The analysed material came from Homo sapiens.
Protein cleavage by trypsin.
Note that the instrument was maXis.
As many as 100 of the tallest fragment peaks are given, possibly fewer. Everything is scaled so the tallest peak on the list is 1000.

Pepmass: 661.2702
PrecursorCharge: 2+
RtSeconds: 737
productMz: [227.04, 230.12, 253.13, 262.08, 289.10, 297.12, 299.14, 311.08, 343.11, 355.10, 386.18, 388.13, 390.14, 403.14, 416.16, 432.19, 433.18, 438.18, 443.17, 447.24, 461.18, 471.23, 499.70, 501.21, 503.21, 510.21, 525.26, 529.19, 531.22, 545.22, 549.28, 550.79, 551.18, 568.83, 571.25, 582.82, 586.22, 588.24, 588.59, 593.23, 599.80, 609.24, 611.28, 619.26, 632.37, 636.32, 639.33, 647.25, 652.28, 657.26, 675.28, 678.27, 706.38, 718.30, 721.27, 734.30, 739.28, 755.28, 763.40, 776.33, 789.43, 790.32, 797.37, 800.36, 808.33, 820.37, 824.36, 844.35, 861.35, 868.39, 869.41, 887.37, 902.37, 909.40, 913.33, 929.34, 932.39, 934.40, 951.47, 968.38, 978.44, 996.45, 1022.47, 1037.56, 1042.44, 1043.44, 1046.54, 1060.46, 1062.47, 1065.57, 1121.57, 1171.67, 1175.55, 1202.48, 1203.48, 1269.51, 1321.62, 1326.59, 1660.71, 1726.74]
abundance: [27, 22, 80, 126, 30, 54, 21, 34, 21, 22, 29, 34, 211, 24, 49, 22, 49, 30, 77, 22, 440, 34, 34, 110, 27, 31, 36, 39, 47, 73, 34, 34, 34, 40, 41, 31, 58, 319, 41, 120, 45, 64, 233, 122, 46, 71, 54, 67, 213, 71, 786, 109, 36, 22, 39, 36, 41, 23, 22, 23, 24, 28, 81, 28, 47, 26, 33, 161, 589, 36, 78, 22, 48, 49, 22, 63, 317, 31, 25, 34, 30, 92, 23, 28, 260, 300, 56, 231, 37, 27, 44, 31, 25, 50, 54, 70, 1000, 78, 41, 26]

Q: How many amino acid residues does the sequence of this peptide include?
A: It contains 11 residues.

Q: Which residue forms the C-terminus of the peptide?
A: H = histidine.

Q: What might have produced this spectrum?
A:
#1 TC(cam)QAWSSM(ox)TPH, probability 99%

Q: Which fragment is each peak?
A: 253.13 is y_2 | 501.21 is y_4 | 588.24 is y_5 | 675.28 is y_6 | 861.35 is y_7 | 932.39 is y_8 | 1060.46 is y_9 | 262.08 is b_2 | 390.14 is b_3 | 461.18 is b_4 | 647.25 is b_5 | 734.30 is b_6 | 968.38 is b_8 | 657.26 is y_6-18 | 868.39 is y_8-64 | 996.45 is y_9-64 | 1042.44 is y_9-18 | 1043.44 is y_9-17 | 1202.48 is y_10-18 | 443.17 is b_4-18 | 619.26 is a_5 | 289.10 is C(cam)Q internal | 386.18 is QAW internal | 433.18 is SM(ox)TP internal | 1203.48 is y_10-18+i

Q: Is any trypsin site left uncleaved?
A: Missed sites: 0.

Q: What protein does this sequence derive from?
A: Apolipoprotein(a) (LPA, P08519), residues 48 to 58; the same sequence is also encoded elsewhere (other genes: 1).